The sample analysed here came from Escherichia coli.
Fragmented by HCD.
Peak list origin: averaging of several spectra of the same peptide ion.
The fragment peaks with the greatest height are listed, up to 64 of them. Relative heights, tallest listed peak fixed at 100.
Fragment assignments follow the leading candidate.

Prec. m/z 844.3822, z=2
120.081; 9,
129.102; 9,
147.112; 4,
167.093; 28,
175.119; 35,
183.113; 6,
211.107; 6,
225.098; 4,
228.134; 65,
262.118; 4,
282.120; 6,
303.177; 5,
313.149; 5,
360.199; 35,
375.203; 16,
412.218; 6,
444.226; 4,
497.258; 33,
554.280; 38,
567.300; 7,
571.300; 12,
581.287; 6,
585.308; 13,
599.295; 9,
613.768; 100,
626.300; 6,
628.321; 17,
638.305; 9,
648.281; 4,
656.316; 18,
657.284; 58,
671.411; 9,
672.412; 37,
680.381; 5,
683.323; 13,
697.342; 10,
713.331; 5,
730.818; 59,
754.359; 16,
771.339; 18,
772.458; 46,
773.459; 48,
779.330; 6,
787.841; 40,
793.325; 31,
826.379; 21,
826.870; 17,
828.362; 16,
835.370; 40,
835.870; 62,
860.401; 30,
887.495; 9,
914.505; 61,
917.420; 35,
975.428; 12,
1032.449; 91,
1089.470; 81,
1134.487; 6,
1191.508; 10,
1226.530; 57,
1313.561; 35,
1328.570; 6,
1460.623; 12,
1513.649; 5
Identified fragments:
ion	m/z
y1 +R	175.12
y2 +Q	303.18
y3 +G	360.20
y4 +H[+57.0215]	554.28
y5 +E	683.32
y6 +A	754.36
y7 +Y	917.42
y8 +D	1032.45
y9 +G	1089.47
y10 +H	1226.53
y10++	613.77
y11 +S	1313.56
y11++	657.28
y12 +F	1460.62
y12++	730.82
y13++ +N	787.84
b2 +LN	228.13
b3 +F	375.20
b5 +SH	599.30
b6 +G	656.32
b7 +D	771.34
b10 +YAE	1134.49
b11 +H[+57.0215]	1328.57
b13 +GQ	1513.65
y11-H2O++	648.28
y13-NH3++	779.33
b2-NH3	211.11
b4-H2O	444.23
b5-H2O	581.29
b6-H2O	638.31
a5	571.30
a6	628.32
precursor-H2O++	835.37
precursor-NH3++	835.87
internal SH	225.10
internal NF	262.12
internal SHG	282.12
F immonium	120.08
Best hit: LNFSHGDYAEH[+57.0215]GQR, probability 0.85; alternatively LNFSHGDYAE[+57.0215]HGQR, probability 0.10
Molecular formula: C72H102N24O24; Calculated monoisotopic mass: 1686.7499 Da; Explained intensity: 68%; Source protein: Pyruvate kinase I (pykF, P0AD61); Residues: 33-46; Taxon: Escherichia coli; Residues the ladder does not order: none